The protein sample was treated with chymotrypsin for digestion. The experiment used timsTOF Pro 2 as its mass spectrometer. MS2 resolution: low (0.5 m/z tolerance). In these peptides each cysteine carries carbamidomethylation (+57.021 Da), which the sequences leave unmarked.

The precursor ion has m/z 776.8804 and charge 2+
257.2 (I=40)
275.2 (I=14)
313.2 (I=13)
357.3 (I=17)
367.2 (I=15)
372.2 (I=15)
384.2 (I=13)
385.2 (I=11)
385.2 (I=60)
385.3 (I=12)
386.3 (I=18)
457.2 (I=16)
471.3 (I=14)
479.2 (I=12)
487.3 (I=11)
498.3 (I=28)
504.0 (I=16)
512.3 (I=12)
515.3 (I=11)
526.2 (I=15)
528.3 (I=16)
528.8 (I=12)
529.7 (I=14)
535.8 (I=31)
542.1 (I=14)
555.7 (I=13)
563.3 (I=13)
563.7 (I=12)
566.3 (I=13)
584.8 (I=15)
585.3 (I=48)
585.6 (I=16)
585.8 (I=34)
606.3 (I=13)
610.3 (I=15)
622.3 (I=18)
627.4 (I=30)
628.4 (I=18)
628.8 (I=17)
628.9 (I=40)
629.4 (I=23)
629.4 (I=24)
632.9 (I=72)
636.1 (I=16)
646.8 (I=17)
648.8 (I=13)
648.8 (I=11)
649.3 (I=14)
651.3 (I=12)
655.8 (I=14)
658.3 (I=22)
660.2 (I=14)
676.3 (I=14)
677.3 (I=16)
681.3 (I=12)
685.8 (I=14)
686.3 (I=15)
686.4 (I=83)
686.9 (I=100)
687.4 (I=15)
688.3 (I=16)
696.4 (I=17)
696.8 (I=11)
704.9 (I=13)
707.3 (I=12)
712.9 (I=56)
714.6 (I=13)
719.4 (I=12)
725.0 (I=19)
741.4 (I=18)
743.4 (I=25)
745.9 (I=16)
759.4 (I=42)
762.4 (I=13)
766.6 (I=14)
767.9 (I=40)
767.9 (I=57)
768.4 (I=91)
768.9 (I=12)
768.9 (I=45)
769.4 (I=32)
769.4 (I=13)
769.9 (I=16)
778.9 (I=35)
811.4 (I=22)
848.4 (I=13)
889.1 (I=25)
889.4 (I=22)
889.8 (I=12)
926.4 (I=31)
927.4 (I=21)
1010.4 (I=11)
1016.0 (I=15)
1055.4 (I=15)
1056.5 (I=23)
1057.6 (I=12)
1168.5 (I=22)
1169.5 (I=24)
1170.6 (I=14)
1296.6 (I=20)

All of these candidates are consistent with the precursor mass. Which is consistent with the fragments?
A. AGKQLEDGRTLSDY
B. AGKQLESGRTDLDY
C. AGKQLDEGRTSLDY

Chosen: A (AGKQLEDGRTLSDY). The matched b and y ions number 21 for A, 19 for B and 16 for C.

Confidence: firm, 99%
Peak labels:
m/z 257.2: b3
m/z 357.3: a4
m/z 367.2: b4-H2O
m/z 384.2: y3
m/z 385.2: b4
m/z 479.2: y4-H2O
m/z 498.3: b5
m/z 528.3: y9²⁺
m/z 584.8: y10²⁺
m/z 610.3: b6-NH3
m/z 627.4: b6
m/z 628.9: b12²⁺
m/z 648.8: y11²⁺
m/z 686.4: b13²⁺
m/z 712.9: y12²⁺
m/z 741.4: y13²⁺
m/z 767.9: prec-H2O²⁺
m/z 811.4: y7
m/z 926.4: y8
m/z 927.4: y8+i
m/z 1055.4: y9
m/z 1168.5: y10
m/z 1296.6: y11